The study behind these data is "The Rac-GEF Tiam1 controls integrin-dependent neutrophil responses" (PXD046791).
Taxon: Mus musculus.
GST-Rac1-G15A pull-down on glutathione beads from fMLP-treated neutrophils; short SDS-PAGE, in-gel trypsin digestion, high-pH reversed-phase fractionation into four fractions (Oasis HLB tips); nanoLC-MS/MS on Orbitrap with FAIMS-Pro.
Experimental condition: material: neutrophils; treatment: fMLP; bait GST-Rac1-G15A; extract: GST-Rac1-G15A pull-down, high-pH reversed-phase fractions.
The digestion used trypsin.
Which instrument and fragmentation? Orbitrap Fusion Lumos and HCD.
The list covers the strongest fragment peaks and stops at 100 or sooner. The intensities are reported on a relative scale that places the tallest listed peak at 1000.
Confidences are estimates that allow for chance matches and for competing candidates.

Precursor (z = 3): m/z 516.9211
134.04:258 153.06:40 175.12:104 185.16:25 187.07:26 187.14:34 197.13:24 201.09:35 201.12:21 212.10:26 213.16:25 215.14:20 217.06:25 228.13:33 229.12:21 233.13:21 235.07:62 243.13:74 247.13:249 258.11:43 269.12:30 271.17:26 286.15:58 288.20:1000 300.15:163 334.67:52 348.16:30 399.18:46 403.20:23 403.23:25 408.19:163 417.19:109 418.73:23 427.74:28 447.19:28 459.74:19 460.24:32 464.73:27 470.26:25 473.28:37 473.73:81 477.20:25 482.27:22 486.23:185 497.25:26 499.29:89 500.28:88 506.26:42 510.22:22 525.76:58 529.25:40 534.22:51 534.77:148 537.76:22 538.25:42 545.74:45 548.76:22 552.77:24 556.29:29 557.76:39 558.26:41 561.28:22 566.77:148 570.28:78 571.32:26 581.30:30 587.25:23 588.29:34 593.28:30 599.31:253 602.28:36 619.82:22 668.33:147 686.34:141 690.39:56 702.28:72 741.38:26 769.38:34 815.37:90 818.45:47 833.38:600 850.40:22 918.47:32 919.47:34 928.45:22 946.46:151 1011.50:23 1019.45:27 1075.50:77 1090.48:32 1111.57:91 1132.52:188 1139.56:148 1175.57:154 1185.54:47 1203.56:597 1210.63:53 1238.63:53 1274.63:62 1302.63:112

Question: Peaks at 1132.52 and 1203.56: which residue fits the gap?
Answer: The match is alanine (A): gap 71.04, residue mass 71.04.

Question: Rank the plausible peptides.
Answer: {"ERAEISM(ox)LEGAVLD": "99%"}

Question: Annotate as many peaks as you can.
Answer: {"134.04": "y1", "185.16": "int(VL-CO)", "187.07": "int(EG)", "201.09": "int(AE)", "201.12": "int(IS)", "213.16": "int(VL)", "215.14": "int(EI-CO)", "217.06": "int(SM(ox)-H2O)", "228.13": "int(GAV)", "229.12": "y2-H2O", "235.07": "int(SM(ox))", "243.13": "int(EI)", "247.13": "y2", "258.11": "int(EGA)", "269.12": "b2-NH3", "286.15": "b2", "300.15": "int(LEG)", "334.67": "b6-H2O²⁺", "348.16": "int(ISM(ox))", "408.19": "b7-H2O²⁺", "417.19": "b7²⁺", "447.19": "int(M(ox)LEG)", "464.73": "b8-H2O²⁺", "473.73": "b8²⁺", "477.20": "int(EISM(ox))", "486.23": "b4", "529.25": "b9-H2O²⁺", "538.25": "b9²⁺", "557.76": "b10-H2O²⁺", "558.26": "b10-H2O²⁺ iso1", "566.77": "b10²⁺", "571.32": "a5", "581.30": "b5-H2O", "593.28": "b11-H2O²⁺", "599.31": "b5", "602.28": "b11²⁺", "668.33": "b6-H2O", "686.34": "b6", "769.38": "b7-CH4SO", "815.37": "b7-H2O", "833.38": "b7", "918.47": "a8", "919.47": "a8 iso1", "928.45": "b8-H2O", "946.46": "b8", "1011.50": "b9-CH4SO", "1075.50": "b9", "1132.52": "b10", "1139.56": "b11-CH4SO", "1175.57": "a11", "1185.54": "b11-H2O", "1203.56": "b11", "1238.63": "b12-CH4SO", "1274.63": "a12", "1302.63": "b12"}

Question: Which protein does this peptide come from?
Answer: Glutathione S-transferase class-mu 26 kDa isozyme (P08515, Schistosoma japonicum), residues 88 to 101.

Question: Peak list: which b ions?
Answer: b2, b4, b5, b6, b7, b8, b9, b10, b11 and b12.

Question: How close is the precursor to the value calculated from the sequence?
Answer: The calculated m/z is 516.9240, so the error is -5.6 ppm.

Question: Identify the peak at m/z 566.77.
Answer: m/z 566.77 is due to b10²⁺, that is, the first 10 residues (ERAEISMLEG), charge 2+.